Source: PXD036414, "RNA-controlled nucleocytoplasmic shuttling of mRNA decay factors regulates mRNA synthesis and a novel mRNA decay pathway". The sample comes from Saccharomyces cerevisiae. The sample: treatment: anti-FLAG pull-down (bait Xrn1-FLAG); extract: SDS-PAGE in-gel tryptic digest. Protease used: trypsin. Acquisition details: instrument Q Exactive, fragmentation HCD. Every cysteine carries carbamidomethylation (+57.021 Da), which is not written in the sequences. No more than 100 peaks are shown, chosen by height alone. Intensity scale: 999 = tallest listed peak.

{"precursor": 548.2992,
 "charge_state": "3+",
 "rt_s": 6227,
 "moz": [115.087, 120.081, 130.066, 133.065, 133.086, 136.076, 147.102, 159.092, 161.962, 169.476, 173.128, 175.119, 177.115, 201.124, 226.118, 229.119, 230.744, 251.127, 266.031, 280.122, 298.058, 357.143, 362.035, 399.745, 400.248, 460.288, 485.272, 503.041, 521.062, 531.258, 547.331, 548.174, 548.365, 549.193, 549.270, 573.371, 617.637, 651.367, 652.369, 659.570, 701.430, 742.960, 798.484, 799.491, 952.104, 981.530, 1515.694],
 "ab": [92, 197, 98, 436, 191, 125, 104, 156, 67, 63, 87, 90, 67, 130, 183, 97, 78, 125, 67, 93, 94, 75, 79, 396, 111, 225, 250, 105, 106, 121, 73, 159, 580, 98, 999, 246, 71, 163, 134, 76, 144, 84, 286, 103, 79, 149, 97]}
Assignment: VEWTESIPQIIATR (90%)
Mods: none | Error: +1.9 ppm | Intensity explained: 26% | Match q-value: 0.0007 | Measured neutral mass: 1641.876 Da | Residues the ladder does not order: V1-E2, W3-I7, I11-T13
Labelled peaks: 159.092 [W immonium], 175.119 [y(1)], 201.124 [a(2)], 229.119 [b(2)], 399.745 [y(7)^2+], 400.248 [y(7)^2+ M+1], 460.288 [y(4)], 573.371 [y(5)], 701.430 [y(6)], 798.484 [y(7)], 799.491 [y(7) M+1]